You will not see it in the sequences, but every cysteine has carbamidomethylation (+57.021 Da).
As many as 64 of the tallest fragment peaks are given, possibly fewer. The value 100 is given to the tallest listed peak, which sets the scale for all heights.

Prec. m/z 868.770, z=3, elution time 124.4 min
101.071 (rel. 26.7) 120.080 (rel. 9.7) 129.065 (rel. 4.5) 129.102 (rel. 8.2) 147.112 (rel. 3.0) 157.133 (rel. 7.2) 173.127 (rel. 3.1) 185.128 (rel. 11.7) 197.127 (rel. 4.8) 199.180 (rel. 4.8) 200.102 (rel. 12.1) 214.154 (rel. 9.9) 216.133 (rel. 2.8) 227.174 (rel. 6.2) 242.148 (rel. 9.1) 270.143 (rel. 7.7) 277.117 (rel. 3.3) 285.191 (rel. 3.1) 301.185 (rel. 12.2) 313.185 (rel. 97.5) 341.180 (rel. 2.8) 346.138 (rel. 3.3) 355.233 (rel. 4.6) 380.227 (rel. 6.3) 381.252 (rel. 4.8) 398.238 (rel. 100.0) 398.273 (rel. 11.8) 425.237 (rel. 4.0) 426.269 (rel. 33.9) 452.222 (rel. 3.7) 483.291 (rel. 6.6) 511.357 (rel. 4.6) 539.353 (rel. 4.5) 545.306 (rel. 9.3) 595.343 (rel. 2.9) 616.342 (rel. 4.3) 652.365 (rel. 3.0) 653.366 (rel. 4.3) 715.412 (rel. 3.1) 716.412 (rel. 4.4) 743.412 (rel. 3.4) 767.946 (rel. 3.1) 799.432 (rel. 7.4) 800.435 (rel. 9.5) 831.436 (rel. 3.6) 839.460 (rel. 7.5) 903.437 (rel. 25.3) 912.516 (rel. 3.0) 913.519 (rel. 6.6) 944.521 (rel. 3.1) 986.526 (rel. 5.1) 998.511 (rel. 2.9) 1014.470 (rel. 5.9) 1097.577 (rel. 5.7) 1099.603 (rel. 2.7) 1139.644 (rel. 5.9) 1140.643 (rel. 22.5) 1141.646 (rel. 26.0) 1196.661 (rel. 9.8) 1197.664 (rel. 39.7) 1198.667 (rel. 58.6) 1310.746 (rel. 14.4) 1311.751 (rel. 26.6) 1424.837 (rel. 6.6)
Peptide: SKPETGEVIGVFESLQPSDTDLGAK
Confidence: good
Modified residues: none
Calculated mass: 2603.2966 Da
Intensity explained: 26%
Backbone bonds with an ion: 6 of 24
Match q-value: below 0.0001
Observed mass: 2603.288 Da
Stretches of unproven order: S1-K2, E4-G10, F12-Q16, P17-A24
Peak annotations:
101.071 (rel. 26.7)[imm. Q] 120.080 (rel. 9.7)[imm. F] 129.065 (rel. 4.5)[?] 129.102 (rel. 8.2)[y1-H2O] 147.112 (rel. 3.0)[y1] 157.133 (rel. 7.2)[?] 173.127 (rel. 3.1)[?] 185.128 (rel. 11.7)[?] 197.127 (rel. 4.8)[?] 199.180 (rel. 4.8)[?] 200.102 (rel. 12.1)[?] 214.154 (rel. 9.9)[?] 216.133 (rel. 2.8)[b2] 227.174 (rel. 6.2)[?] 242.148 (rel. 9.1)[internal LGA] 270.143 (rel. 7.7)[?] 277.117 (rel. 3.3)[?] 285.191 (rel. 3.1)[a3] 301.185 (rel. 12.2)[?] 313.185 (rel. 97.5)[b3] 341.180 (rel. 2.8)[?] 346.138 (rel. 3.3)[?] 355.233 (rel. 4.6)[?] 380.227 (rel. 6.3)[?] 381.252 (rel. 4.8)[?] 398.238 (rel. 100.0)[?] 398.273 (rel. 11.8)[?] 425.237 (rel. 4.0)[?] 426.269 (rel. 33.9)[?] 452.222 (rel. 3.7)[y9^2] 483.291 (rel. 6.6)[?] 511.357 (rel. 4.6)[?] 539.353 (rel. 4.5)[?] 545.306 (rel. 9.3)[?] 595.343 (rel. 2.9)[?] 616.342 (rel. 4.3)[?] 652.365 (rel. 3.0)[?] 653.366 (rel. 4.3)[?] 715.412 (rel. 3.1)[?] 716.412 (rel. 4.4)[?] 743.412 (rel. 3.4)[?] 767.946 (rel. 3.1)[?] 799.432 (rel. 7.4)[?] 800.435 (rel. 9.5)[?] 831.436 (rel. 3.6)[?] 839.460 (rel. 7.5)[?] 903.437 (rel. 25.3)[y9] 912.516 (rel. 3.0)[?] 913.519 (rel. 6.6)[?] 944.521 (rel. 3.1)[?] 986.526 (rel. 5.1)[?] 998.511 (rel. 2.9)[b10] 1014.470 (rel. 5.9)[y10-NH3] 1097.577 (rel. 5.7)[b11] 1099.603 (rel. 2.7)[?] 1139.644 (rel. 5.9)[?] 1140.643 (rel. 22.5)[?] 1141.646 (rel. 26.0)[?] 1196.661 (rel. 9.8)[?] 1197.664 (rel. 39.7)[?] 1198.667 (rel. 58.6)[?] 1310.746 (rel. 14.4)[?] 1311.751 (rel. 26.6)[?] 1424.837 (rel. 6.6)[?]
Probably mixed in: IAQIIGPVLDVAFPPGK (2+, m/z 868.01): 185.128 = b2, 301.185 = y3, 398.238 = y4, 426.269 = b4, 539.353 = b5, 545.306 = y5, 616.342 = y6, 715.412 = y7, 1139.644 = y11, 1196.661 = y12

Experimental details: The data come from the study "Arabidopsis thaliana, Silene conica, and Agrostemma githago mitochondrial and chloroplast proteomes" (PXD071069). Conditions of this sample: organism: Arabidopsis thaliana; strain: Col-0; material: purified chloroplasts from rosette leaves; time: about 9 weeks after sowing; medium: potting mix, short day (10 h light); extract: PreOmics iST lysis, S-trap tryptic digest. The digestion used trypsin. The measurements used Q Exactive HF as the mass spectrometer and HCD for fragmentation.